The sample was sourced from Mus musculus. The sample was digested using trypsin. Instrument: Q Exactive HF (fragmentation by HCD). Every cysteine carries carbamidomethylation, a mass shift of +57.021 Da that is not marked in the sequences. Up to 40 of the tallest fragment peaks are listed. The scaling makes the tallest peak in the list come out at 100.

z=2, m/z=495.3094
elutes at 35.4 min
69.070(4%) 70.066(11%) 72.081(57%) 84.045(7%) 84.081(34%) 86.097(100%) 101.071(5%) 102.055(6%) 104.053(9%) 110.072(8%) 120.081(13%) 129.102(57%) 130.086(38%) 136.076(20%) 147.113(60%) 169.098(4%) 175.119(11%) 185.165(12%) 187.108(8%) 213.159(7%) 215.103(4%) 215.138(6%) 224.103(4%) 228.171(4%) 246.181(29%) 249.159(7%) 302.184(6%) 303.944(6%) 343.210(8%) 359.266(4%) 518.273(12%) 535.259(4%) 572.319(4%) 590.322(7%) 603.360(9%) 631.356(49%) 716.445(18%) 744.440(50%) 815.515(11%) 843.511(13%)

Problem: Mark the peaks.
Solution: 147.11 -> y1; 246.18 -> y2; 359.27 -> y3; 518.27 -> b4; 631.36 -> b5; 744.44 -> b6; 843.51 -> b7; 129.10 -> y1-H2O; 130.09 -> y1-NH3; 228.17 -> y2-H2O; 603.36 -> a5; 716.45 -> a6; 815.52 -> a7; 185.17 -> int VI-CO; 187.11 -> int DV-CO; 213.16 -> int VI; 215.10 -> int DV; 72.08 -> Imm-V; 84.08 -> Imm-K-NH3; 86.10 -> Imm-L/I; 120.08 -> Imm-F

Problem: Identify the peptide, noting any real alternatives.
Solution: FRDVIIVK - secure

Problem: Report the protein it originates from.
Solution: Titin (Ttn, A2ASS6), residues 27584 to 27591.

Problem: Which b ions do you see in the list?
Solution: b4, b5, b6 and b7.